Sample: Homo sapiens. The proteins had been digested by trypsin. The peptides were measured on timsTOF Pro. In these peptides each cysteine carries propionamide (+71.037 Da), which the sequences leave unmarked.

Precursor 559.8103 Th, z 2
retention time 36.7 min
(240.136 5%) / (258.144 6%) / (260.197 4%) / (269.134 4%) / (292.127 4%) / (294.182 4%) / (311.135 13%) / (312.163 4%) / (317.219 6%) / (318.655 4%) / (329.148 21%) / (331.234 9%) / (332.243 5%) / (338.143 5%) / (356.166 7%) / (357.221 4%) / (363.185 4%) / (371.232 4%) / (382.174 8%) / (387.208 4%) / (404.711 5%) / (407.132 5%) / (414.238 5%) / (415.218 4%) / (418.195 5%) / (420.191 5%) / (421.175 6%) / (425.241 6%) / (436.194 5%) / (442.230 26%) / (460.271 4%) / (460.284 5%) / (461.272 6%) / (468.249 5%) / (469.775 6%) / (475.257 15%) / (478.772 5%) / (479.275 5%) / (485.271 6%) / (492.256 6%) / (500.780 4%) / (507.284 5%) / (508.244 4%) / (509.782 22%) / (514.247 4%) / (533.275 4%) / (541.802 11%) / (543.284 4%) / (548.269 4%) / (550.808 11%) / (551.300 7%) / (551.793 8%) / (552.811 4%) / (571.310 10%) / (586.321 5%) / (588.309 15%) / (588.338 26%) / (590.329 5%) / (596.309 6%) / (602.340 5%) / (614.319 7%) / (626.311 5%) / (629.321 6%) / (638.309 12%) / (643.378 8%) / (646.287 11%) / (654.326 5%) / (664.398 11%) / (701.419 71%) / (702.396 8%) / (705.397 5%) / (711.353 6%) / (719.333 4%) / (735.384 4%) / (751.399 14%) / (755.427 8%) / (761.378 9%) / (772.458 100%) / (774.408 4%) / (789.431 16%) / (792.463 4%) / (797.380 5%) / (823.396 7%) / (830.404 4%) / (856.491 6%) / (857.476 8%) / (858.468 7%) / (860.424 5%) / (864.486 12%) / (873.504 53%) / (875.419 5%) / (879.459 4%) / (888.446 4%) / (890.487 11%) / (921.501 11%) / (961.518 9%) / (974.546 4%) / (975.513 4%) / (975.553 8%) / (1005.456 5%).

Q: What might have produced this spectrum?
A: SGTTALQEALK, near certain, 99%

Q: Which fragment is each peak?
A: 260.20: y2; 331.23: y3; 588.34: y5; 701.42: y6; 772.46: y7; 873.50: y8; 974.55: y9; 418.20: b5; 571.31: y5-NH3; 755.43: y7-NH3; 478.77: y9-H2O++; 507.28: y10-H2O++; 329.15: b4-H2O; 550.81: parent-H2O++; 551.30: parent-NH3++; 414.24: int TALQ; 442.23: int ALQE; 479.28: y9-H2O++ isotope

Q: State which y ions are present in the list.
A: y2, y3, y5, y6, y7, y8 and y9.

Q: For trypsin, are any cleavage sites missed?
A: No site was missed.

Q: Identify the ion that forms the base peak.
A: The peak at m/z 772.458 comes from y7, that is, the last 7 residues (ALQEALK), charge 1+.